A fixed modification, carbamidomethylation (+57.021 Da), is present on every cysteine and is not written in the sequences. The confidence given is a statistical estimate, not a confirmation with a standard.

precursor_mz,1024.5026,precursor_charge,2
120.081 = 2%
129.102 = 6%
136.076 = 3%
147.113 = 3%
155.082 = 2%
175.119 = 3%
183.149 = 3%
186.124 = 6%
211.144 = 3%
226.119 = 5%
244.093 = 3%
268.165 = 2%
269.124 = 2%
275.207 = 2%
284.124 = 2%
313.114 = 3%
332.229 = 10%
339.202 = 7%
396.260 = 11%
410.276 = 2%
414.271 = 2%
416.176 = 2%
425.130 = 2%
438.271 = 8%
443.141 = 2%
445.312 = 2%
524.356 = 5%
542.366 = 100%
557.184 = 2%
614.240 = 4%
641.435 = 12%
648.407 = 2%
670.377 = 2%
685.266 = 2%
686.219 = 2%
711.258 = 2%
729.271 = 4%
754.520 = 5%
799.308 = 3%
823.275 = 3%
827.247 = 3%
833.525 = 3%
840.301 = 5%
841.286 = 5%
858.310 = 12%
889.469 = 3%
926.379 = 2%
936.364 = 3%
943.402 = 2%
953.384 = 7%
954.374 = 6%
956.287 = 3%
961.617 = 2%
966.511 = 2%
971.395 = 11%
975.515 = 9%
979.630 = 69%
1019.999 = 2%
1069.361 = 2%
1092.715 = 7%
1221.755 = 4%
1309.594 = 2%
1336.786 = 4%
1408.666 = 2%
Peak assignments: 147.11 -> y1+, 275.21 -> y2+, 332.23 -> y3+, 445.31 -> y4+, 542.37 -> y5+, 641.44 -> y6+, 754.52 -> y7+, 979.63 -> y9+, 1092.72 -> y10+, 1221.76 -> y11+, 1336.79 -> y12+, 416.18 -> b4+, 827.25 -> b7+, 956.29 -> b8+, 129.10 -> y1-H2O+, 889.47 -> y16-H3PO4++, 155.08 -> b2-H2O+, 269.12 -> b3-H2O+, 614.24 -> b6-H3PO4+, 729.27 -> b7-H3PO4+, 858.31 -> b8-H3PO4+, 971.40 -> b9-H3PO4+, 1309.59 -> b12-H3PO4+, 1408.67 -> b13-H3PO4+, 975.52 -> prec-H3PO4++, 183.15 -> int. IP-CO, 186.12 -> int. GK, 211.14 -> int. IP, 226.12 -> int. PQ, 244.09 -> int. NE, 268.17 -> int. PIG, 339.20 -> int. IPQ, 396.26 -> int. PIGK, 438.27 -> int. PQLV, 648.41 -> int. PQLVPI
Interpretation: ATNES[Phospho]EDEIPQLVPIGKK, confident
Modifications: phosphorylation on S5
Error: +1.6 ppm
Share of listed intensity explained: 80%
Backbone bonds with an ion: 12 of 17
From protein: Ribosomal L1 domain-containing protein 1 (RSL1D1, O76021)
Order taken from the database: A1-E4, S5-E6, P10-Q11

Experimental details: Organism of origin: Homo sapiens. Experimental condition: material: cultured cells (cell line). Data were collected on Q Exactive HF.